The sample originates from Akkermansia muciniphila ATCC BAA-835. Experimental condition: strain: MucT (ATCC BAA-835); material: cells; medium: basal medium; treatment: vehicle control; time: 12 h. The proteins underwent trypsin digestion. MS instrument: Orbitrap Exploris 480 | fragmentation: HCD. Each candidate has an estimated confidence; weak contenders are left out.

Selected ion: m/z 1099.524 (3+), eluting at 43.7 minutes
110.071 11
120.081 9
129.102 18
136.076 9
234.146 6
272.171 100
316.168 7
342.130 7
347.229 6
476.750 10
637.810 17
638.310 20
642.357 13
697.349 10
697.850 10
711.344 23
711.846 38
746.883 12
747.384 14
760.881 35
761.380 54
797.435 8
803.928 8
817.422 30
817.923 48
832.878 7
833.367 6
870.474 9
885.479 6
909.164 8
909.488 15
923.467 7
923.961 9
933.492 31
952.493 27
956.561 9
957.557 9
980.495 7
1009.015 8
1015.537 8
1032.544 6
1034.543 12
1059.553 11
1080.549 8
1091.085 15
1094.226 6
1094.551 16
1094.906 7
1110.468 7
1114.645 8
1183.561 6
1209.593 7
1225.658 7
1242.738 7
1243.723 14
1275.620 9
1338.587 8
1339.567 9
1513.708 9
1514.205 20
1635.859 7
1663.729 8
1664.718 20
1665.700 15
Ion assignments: 272.171: y2 +PR, 1663.729: y15, 642.357: b6, 933.492: b9 +PGH, 637.810: b12^2 +PED, 711.344: b13^2 +F, 760.881: b14^2 +V, 817.422: b15^2 +L, 923.467: b17^2 +PD, 1094.551: b21^2, 342.130: PED internal, 110.071: Imm-H, 120.081: Imm-F, 638.310: b12^2+i, 711.846: b13^2+i, 761.380: b14^2+i, 817.923: b15^2+i, 923.961: b17^2+i
Candidate: GREVISPGHPEDFVLPDLGTAFAEMDEDPR
Certainty: 90%
Chemical formula: C144H218N38O49S; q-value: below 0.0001; Protein: Protein translocase subunit SecA (secA, B2UPV6); Protein's organism: Akkermansia muciniphila; Order not fixed by the main ion series: G1-S6, P7-H9, P10-D12, P16-D17, L18-A21, F22-D28, P29-R30
Probable second peptide in the scan: MAIVLDDVVKSAPTVQAILSK, 2+, precursor 1099.63. Ions: 234.146: y2, 316.168: b3, 347.229: y3, 1114.645: y11, 1242.738: y12